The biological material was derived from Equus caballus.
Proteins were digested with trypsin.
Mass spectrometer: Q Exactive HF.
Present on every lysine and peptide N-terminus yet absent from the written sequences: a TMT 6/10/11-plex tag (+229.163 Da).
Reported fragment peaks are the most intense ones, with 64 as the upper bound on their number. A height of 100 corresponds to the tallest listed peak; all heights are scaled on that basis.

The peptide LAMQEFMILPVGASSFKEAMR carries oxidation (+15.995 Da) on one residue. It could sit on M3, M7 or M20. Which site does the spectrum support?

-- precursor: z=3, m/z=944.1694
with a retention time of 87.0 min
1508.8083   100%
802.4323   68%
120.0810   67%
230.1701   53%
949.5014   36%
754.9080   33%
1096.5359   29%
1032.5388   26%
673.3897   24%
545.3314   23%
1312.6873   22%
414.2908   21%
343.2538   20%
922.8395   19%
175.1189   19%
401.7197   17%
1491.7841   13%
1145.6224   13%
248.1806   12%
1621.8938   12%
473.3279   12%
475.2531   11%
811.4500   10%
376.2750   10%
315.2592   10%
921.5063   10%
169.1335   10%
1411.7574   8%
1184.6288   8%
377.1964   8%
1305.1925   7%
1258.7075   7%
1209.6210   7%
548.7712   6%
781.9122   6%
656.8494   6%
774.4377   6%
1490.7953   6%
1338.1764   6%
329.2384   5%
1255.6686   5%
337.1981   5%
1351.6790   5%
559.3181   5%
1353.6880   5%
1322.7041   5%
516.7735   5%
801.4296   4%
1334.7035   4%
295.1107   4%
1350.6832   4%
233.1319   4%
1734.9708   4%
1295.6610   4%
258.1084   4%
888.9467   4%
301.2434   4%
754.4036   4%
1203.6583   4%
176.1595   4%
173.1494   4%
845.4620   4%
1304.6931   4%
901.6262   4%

The site is M7: LAMQEFM(ox)ILPVGASSFKEAMR. There is a fit between b(3) at 545.3314, b(4) at 673.3897 and b(6) at 949.5014 and M7, and none between b(3) at 545.3314, b(4) at 673.3897 and b(6) at 949.5014 and M3. Fits M7, not M20: y(12)^2 at 754.9080, y(10) at 1312.6873 and y(12) at 1508.8083.

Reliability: 0.99
What each peak is: {"1508.8083": "y(12)", "802.4323": "b(5)", "120.0810": "imm F", "230.1701": "tag ion", "949.5014": "b(6)", "754.9080": "y(12)^2", "1096.5359": "b(7)", "1032.5388": "b(7)-CH4SO", "673.3897": "b(4)", "545.3314": "b(3)", "1312.6873": "y(10)", "414.2908": "b(2)", "343.2538": "b(1)", "922.8395": "p-CH4SO^3", "175.1189": "y(1)", "1491.7841": "y(12)-NH3", "1145.6224": "b(8)-CH4SO", "1621.8938": "y(13)", "811.4500": "y(13)^2", "315.2592": "a(1)", "921.5063": "a(6)", "1411.7574": "y(11)", "1184.6288": "y(8)", "377.1964": "y(3)", "1258.7075": "b(9)-CH4SO", "1209.6210": "b(8)", "656.8494": "y(10)^2", "774.4377": "a(5)", "1490.7953": "y(12)-H2O", "1255.6686": "y(9)", "1322.7041": "b(9)", "295.1107": "int(FM(ox))", "1734.9708": "y(14)", "1295.6610": "y(10)-NH3", "258.1084": "int(QE)", "1304.6931": "b(9)-H2O"}